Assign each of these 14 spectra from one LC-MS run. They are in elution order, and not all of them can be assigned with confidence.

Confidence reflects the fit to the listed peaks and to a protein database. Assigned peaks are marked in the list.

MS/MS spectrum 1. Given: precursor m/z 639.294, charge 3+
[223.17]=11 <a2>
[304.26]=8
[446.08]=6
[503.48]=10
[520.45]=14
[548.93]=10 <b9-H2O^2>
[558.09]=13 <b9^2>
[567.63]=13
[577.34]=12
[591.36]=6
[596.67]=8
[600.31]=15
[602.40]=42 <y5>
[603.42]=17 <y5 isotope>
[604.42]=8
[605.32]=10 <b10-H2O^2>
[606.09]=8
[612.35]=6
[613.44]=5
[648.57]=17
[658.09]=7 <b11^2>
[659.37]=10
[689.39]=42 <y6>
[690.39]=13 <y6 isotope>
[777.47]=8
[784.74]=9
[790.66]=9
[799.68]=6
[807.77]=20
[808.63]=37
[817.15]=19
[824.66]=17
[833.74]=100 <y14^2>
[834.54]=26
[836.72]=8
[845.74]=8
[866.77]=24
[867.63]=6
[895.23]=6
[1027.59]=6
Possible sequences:
#1 SYSGREFDD(+57.02)LSPTEQK (confidence 10%)
#2 SYSGREFD(+57.02)DLSPTEQK (confidence 10%)
#3 SYSGRE(+57.02)FDDLSPTEQK (confidence 10%)
These differ only in where the modification sits.
Neutral mass: 1914.860 Da

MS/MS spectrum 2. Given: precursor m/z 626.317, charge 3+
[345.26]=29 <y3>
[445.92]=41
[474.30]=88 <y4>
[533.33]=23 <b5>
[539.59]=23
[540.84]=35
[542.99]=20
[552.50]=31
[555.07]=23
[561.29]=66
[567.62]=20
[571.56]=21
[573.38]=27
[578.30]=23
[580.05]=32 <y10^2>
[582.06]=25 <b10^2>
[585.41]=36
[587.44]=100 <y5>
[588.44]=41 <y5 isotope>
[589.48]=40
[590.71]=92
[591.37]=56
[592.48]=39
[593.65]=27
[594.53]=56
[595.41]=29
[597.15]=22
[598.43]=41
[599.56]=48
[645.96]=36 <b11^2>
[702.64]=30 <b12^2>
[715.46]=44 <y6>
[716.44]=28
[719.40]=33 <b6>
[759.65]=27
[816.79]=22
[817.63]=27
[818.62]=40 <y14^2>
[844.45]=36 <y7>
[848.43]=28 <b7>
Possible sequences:
#1 LKGAYE(+57.02)EGQEQLEAVR (confidence 40%)
#2 (+57.02)-LKGAYEEGQEQLEAVR (confidence 25%)
#3 LKGAYEE(+57.02)GQEQLEAVR (confidence 5%)
These differ only in where the modification sits.
Neutral mass: 1875.929 Da

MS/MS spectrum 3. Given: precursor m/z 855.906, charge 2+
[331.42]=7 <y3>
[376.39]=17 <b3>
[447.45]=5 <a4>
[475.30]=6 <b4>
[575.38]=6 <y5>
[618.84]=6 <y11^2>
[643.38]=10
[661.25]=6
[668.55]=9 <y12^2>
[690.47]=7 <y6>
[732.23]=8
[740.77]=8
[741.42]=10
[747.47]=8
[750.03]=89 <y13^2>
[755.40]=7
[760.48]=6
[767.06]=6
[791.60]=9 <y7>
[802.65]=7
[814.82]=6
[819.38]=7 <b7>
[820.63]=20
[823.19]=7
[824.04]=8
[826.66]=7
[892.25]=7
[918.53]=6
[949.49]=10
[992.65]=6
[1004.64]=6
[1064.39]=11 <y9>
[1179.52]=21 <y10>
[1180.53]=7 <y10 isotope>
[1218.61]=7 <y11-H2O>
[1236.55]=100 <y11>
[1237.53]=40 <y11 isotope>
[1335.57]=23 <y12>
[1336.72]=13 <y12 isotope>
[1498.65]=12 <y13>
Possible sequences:
#1 IVYVGDD(+57.02)TTDEDAIK (confidence 60%)
#2 IVYVGD(+57.02)DTTDEDAIK (confidence 5%)
These differ only in where the modification sits.
Neutral mass: 1709.797 Da

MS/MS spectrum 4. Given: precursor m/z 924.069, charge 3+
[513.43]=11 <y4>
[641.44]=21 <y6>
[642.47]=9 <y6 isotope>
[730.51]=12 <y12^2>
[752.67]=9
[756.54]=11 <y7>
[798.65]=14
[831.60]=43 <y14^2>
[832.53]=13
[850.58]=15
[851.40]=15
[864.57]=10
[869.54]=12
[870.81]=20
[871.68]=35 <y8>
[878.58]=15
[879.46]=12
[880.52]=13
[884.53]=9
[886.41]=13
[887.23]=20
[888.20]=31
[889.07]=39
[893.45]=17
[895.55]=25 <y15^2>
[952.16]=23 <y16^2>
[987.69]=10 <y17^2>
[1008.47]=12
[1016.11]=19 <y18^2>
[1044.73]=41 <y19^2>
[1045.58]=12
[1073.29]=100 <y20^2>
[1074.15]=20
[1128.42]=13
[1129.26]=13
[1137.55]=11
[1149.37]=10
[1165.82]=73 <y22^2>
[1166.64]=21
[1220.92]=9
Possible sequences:
#1 GYGYGQGGGALQSDC(+57.02)YAH(+57.02)DDGAPQIR (confidence 35%)
#2 GYGYGQGGGALQSD(+57.02)C(+57.02)YAHDDGAPQIR (confidence 25%)
#3 GYGYGQGGGALQSDC(+57.02)YAHD(+57.02)DGAPQIR (confidence 5%)
These differ only in where the modification sits.
Neutral mass: 2769.185 Da

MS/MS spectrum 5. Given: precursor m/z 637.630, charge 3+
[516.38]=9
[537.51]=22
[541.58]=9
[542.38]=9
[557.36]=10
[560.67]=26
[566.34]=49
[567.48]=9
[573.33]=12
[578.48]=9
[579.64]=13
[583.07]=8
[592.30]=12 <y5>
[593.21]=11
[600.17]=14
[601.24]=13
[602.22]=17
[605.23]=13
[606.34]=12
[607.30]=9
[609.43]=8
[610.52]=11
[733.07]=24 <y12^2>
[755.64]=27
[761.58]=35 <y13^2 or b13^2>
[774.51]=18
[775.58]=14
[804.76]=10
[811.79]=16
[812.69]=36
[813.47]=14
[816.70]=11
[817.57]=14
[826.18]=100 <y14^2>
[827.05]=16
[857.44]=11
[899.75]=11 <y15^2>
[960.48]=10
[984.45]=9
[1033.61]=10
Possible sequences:
#1 LFEGGWD(+57.02)EISKDSNEK (confidence 10%)
#2 LFEGGWDE(+57.02)ISKDSNEK (confidence 10%)
#3 LFE(+57.02)GGWDEISKDSNEK (confidence 5%)
These differ only in where the modification sits.
Neutral mass: 1909.868 Da

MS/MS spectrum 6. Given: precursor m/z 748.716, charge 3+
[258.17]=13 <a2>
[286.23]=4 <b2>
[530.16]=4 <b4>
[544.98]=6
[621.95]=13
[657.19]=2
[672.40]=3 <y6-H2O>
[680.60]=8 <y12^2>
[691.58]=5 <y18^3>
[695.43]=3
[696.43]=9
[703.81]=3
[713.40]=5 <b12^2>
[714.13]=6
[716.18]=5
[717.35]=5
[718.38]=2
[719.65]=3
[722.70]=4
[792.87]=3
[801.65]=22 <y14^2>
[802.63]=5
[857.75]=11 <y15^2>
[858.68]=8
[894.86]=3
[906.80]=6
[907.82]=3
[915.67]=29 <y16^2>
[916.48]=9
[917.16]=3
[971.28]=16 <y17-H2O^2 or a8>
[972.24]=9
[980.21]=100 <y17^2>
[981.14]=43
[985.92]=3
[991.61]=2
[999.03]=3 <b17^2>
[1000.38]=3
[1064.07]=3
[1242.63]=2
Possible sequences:
#1 D(+57.02)IEDLELNVQKAEQDKATK (confidence 20%)
#2 (+57.02)-DIEDLELNVQKAEQDKATK (confidence 15%)
These differ only in where the modification sits.
Neutral mass: 2243.126 Da

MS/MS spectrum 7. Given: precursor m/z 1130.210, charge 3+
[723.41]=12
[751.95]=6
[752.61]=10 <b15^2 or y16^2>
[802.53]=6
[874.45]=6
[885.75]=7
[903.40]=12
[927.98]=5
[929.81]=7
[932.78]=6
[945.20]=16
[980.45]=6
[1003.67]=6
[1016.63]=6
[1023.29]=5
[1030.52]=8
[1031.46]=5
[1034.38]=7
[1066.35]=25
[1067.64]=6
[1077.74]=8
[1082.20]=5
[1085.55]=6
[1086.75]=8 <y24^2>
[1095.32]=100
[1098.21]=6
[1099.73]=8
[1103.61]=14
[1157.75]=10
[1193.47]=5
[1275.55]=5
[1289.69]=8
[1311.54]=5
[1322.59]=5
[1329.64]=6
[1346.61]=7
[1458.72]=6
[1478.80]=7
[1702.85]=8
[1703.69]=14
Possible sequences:
#1 SLNDLSLTITTGGETAPAAAAGEGGEKAESAETATP (confidence 60%)
Neutral mass: 3387.608 Da

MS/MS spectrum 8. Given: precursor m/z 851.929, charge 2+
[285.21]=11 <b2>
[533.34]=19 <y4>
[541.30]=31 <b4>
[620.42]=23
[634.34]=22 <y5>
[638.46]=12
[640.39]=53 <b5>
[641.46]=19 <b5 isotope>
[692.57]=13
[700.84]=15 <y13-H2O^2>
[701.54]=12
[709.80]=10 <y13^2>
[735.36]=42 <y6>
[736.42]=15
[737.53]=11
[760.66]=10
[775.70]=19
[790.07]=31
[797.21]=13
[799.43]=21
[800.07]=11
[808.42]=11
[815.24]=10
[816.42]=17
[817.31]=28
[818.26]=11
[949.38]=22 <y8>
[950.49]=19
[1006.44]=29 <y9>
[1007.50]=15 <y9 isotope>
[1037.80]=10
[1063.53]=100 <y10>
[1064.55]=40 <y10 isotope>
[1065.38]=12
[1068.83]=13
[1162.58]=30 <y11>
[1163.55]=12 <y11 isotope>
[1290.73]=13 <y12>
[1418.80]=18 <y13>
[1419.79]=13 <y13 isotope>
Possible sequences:
#1 (+57.02)-NIQQVGGTLTTWGDR (confidence 70%)
Neutral mass: 1701.843 Da

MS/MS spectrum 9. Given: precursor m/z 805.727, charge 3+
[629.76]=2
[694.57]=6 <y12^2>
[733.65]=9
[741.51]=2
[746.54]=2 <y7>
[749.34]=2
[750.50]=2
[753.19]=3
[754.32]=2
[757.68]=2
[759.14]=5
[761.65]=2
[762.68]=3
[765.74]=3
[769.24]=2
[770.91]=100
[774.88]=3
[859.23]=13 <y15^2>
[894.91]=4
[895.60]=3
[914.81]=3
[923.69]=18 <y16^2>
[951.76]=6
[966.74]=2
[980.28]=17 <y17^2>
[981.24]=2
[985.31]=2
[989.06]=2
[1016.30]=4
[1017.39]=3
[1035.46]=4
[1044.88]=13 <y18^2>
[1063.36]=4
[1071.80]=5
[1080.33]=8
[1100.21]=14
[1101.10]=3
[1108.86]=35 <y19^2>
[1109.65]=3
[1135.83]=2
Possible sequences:
#1 AQQELEEAEERAD(+57.02)LAEQAISK (confidence 20%)
#2 AQQELEEAEERADLAE(+57.02)QAISK (confidence 10%)
#3 AQQE(+57.02)LEEAEERADLAEQAISK (confidence 10%)
#4 AQQELEEAEE(+57.02)RADLAEQAISK (confidence 10%)
These differ only in where the modification sits.
Neutral mass: 2414.159 Da

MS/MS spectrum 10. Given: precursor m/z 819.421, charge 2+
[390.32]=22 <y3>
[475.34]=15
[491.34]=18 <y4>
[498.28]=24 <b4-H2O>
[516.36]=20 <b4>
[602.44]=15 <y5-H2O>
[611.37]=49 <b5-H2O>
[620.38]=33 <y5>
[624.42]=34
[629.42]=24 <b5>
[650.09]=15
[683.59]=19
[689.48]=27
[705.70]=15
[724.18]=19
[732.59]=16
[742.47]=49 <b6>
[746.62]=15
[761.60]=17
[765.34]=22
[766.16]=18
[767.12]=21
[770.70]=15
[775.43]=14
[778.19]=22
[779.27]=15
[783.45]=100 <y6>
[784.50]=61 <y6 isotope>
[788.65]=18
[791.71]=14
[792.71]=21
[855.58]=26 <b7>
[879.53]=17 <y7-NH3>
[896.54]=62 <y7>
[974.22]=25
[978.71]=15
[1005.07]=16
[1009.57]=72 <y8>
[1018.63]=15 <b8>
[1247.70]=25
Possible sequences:
#1 (+57.02)-LDETIILYETSQR (confidence 50%)
#2 LDE(+57.02)TIILYETSQR (confidence 10%)
#3 LD(+57.02)ETIILYETSQR (confidence 5%)
These differ only in where the modification sits.
Neutral mass: 1636.827 Da

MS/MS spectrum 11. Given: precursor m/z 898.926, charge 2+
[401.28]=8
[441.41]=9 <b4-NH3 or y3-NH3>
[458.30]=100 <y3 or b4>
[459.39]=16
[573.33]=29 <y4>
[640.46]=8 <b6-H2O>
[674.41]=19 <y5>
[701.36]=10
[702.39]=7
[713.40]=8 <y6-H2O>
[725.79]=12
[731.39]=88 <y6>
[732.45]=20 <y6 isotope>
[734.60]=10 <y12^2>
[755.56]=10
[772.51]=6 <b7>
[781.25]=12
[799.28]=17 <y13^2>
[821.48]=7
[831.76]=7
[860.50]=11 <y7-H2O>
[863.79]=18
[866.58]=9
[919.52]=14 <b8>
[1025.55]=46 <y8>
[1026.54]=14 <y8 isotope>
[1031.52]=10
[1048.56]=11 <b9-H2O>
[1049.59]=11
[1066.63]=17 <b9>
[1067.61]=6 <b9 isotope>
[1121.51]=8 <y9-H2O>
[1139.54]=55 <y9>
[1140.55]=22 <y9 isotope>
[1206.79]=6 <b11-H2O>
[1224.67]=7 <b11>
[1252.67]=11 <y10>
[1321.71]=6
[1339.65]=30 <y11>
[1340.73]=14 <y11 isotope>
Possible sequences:
#1 TVEQSLNFFGTDPE(+57.02)R (confidence 50%)
#2 TVEQSLNFFGTD(+57.02)PER (confidence 20%)
These differ only in where the modification sits.
Neutral mass: 1795.837 Da

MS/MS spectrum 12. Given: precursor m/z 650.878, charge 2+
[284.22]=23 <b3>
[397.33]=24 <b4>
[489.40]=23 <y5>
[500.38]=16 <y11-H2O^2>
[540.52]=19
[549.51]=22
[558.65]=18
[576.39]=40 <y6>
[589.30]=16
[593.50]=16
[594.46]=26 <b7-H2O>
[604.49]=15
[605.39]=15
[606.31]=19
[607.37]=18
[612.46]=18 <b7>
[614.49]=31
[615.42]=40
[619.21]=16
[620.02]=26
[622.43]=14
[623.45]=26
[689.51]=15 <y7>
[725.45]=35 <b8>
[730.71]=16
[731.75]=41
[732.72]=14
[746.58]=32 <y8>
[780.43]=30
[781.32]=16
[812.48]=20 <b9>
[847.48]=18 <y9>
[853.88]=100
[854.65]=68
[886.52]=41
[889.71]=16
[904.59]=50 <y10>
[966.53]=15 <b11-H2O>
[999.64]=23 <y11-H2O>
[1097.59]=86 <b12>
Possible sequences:
#1 (+27.99)-GVVIGTGLSTAIGK (confidence 85%)
Modifications: formylation on the N-terminus; Monoisotopic mass: 1299.7398 Da; Matched intensity: 41%; Neutral mass: 1299.741 Da; Order not fixed by the main ion series: G1-V3, T10-I12, G13-K14

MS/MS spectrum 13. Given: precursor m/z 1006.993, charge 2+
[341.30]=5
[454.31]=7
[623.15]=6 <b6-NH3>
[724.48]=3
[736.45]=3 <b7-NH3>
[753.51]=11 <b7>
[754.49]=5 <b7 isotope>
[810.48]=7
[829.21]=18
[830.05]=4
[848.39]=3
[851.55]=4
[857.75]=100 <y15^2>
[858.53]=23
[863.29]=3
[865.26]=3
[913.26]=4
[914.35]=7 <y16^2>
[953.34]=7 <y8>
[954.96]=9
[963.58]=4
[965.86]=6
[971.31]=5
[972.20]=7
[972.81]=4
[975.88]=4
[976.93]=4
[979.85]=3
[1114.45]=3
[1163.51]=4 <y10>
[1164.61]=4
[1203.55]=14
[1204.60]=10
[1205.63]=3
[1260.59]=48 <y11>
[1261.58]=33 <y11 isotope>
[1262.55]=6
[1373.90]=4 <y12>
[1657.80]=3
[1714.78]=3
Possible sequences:
#1 DAIPENLPPLTADFAED(+57.02)K (confidence 15%)
#2 DAIPENLPPLTAD(+57.02)FAEDK (confidence 10%)
#3 DAIPENLPPLTADFAE(+57.02)DK (confidence 10%)
These differ only in where the modification sits.
Neutral mass: 2011.971 Da

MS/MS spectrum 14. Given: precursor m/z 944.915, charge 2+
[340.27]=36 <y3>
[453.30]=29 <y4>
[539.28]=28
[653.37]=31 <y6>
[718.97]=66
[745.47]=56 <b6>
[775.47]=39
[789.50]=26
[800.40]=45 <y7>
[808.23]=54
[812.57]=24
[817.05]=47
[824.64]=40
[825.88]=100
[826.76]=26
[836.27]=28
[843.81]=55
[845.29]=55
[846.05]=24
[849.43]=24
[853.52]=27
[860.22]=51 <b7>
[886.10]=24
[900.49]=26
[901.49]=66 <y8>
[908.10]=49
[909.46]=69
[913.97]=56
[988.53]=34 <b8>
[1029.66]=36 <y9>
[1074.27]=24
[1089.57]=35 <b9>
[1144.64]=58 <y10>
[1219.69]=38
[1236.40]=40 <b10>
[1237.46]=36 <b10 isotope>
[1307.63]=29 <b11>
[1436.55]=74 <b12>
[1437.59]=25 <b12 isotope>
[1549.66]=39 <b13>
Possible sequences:
#1 AIC(+57.02)D(+57.02)DLDQTFAELTGY (confidence 30%)
#2 AIC(+57.02)DD(+57.02)LDQTFAELTGY (confidence 30%)
#3 (+57.02)-AIC(+57.02)DDLDQTFAELTGY (confidence 10%)
These differ only in where the modification sits.
Neutral mass: 1887.815 Da

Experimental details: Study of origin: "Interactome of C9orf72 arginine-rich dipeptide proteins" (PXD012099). Sample source (organism): Drosophila melanogaster. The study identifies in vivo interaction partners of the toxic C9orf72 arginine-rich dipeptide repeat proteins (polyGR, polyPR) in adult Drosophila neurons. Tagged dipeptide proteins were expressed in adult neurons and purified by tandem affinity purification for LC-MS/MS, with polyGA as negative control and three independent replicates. The sample: material: brain (adult neurons); genotype: elavGS-driven polyPR (90-100 repeats) with GSTAP tag; treatment: bait: polyPR; extract: tandem affinity purification (GSTAP). Peptides were generated by digestion with trypsin. Fragmentation by CID; spectra measured on LTQ Orbitrap Velos. Fragment masses are of low resolution, good to about 0.5 m/z.